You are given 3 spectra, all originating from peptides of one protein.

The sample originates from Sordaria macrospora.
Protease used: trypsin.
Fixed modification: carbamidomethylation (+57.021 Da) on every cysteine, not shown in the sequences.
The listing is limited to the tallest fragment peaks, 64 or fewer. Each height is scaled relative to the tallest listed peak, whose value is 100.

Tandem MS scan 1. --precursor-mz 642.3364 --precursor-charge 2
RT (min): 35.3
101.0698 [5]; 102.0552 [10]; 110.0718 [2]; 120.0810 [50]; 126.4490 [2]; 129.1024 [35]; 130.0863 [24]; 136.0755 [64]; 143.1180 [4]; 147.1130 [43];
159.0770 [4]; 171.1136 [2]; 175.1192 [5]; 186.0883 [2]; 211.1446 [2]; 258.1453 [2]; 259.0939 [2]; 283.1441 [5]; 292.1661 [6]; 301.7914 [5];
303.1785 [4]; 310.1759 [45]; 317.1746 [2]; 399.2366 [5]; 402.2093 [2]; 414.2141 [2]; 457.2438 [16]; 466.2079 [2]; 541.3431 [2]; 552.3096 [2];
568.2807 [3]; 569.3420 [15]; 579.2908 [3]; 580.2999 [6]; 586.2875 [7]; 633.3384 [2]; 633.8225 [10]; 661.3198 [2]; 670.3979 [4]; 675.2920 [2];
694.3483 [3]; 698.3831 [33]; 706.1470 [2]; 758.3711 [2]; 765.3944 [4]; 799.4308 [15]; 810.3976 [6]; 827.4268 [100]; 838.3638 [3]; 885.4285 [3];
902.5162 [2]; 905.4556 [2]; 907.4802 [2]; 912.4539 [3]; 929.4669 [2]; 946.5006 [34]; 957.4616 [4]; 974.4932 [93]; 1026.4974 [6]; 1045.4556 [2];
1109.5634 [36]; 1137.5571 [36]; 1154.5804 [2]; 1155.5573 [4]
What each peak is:
147.1130  y(1)
310.1759  y(2)
457.2438  y(3)
586.2875  y(4)
885.4285  y(7)
399.2366  b(3)
569.3420  b(5)
698.3831  b(6)
827.4268  b(7)
414.2141  b(7) 2+
974.4932  b(8)
1137.5571  b(9)
129.1024  y(1)-H2O
130.0863  y(1)-NH3
292.1661  y(2)-H2O
568.2807  y(4)-H2O
552.3096  b(5)-NH3
810.3976  b(7)-NH3
957.4616  b(8)-NH3
541.3431  a(5)
799.4308  a(7)
946.5006  a(8)
1109.5634  a(9)
633.8225  parent-NH3 2+
143.1180  internal AV-CO
171.1136  internal AV
259.0939  internal EE
102.0552  E immonium
120.0810  F immonium
136.0755  Y immonium
Interpretation: RLEAVEEFYK
ID confidence: very high, 99%
Probably mixed in: TGVNFANGQTFK (2+, m/z 642.32): b(2) 159.0770, b(3) 258.1453, y(6) 694.3483, y(8) 912.4539, y(9) 1026.4974

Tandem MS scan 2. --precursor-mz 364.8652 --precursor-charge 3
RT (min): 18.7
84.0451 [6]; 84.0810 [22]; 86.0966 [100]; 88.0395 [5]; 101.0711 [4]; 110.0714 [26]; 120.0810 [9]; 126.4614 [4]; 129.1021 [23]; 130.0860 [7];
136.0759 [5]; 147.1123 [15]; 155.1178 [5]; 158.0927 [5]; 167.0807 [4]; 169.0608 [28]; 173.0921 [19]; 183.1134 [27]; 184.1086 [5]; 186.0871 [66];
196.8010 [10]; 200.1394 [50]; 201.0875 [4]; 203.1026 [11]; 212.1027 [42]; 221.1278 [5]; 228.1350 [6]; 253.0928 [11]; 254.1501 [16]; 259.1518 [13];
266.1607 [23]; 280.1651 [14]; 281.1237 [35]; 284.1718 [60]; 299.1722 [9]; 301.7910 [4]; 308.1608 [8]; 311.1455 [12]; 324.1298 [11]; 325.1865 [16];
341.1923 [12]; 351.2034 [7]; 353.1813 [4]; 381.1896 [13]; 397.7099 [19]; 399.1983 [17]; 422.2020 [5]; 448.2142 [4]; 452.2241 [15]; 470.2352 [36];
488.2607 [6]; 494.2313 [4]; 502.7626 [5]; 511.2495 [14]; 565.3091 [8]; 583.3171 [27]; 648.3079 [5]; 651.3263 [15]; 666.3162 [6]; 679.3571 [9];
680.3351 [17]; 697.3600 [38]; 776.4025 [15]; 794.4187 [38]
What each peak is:
147.1123  y(1)
284.1718  y(2)
399.1983  y(3)
470.2352  y(4)
583.3171  y(5)
697.3600  y(6)
794.4187  y(7)
397.7099  y(7) 2+
186.0871  b(2)
299.1722  b(3)
129.1021  y(1)-H2O
130.0860  y(1)-NH3
266.1607  y(2)-H2O
381.1896  y(3)-H2O
452.2241  y(4)-H2O
565.3091  y(5)-H2O
679.3571  y(6)-H2O
680.3351  y(6)-NH3
776.4025  y(7)-H2O
502.7626  y(9)-NH3 2+
169.0608  b(2)-NH3
158.0927  a(2)
184.1086  internal PN-CO
200.1394  internal NL-CO
212.1027  internal PN
228.1350  internal NL
253.0928  internal DH
324.1298  internal ADH
325.1865  internal NLP
511.2495  internal PNLAD
648.3079  internal PNLADH
84.0810  K-NH3 immonium
86.0966  L/I immonium
88.0395  D immonium
110.0714  H immonium
Interpretation: ANLPNLADHK
ID confidence: very high, 99%

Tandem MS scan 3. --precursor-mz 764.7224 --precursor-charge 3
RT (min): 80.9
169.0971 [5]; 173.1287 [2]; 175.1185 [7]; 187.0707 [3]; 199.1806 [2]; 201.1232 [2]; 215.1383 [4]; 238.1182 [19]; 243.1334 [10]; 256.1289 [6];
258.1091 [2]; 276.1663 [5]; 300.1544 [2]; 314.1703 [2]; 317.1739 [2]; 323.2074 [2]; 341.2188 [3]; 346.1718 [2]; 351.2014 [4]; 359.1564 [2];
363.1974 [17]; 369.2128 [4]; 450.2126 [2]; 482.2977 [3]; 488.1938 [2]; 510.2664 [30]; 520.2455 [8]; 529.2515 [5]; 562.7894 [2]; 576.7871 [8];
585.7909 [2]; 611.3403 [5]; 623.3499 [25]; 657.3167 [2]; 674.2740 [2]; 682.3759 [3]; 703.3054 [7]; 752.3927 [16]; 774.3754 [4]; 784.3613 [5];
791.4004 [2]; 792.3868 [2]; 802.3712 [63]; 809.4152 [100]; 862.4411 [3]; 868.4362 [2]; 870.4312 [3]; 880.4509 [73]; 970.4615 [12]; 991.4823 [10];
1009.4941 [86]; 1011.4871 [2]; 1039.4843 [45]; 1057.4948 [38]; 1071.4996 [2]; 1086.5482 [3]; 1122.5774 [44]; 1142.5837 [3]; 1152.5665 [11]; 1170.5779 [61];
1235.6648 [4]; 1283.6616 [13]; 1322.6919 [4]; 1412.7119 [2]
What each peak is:
175.1185  y(1)
276.1663  y(2)
363.1974  y(3)
510.2664  y(4)
623.3499  y(5)
752.3927  y(6)
809.4152  y(7)
880.4509  y(8)
1009.4941  y(9)
1122.5774  y(10)
1235.6648  y(11)
1322.6919  y(12)
703.3054  b(6)
802.3712  b(7)
450.2126  b(8) 2+
970.4615  b(9)
1057.4948  b(10)
529.2515  b(10) 2+
1170.5779  b(11)
585.7909  b(11) 2+
1283.6616  b(12)
1412.7119  b(13)
346.1718  y(3)-NH3
791.4004  y(7)-H2O
792.3868  y(7)-NH3
862.4411  y(8)-H2O
991.4823  y(9)-H2O
784.3613  b(7)-H2O
1039.4843  b(10)-H2O
520.2455  b(10)-H2O 2+
1152.5665  b(11)-H2O
576.7871  b(11)-H2O 2+
774.3754  a(7)
1142.5837  a(11)
169.0971  internal PA
173.1287  internal SI-CO
187.0707  internal EG
201.1232  internal SI
215.1383  internal IE-CO
238.1182  internal PAS-H2O
243.1334  internal IE
256.1289  internal PAS
258.1091  internal EAG
300.1544  internal GEL
314.1703  internal IEA
359.1564  internal GSDV
369.2128  internal PASI
482.2977  internal PASII
611.3403  internal PASIIE
Interpretation: KWEGSDVPASIIEAGELFSTR
ID confidence: very high, 99%

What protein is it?
PRO22 (pro22, A0A8S8ZZ05).

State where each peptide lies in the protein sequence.
ANLPNLADHK (214-223), KWEGSDVPASIIEAGELFSTR (536-556), RLEAVEEFYK (635-644).

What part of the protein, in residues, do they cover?
Covered residues: 41/1120 (4%).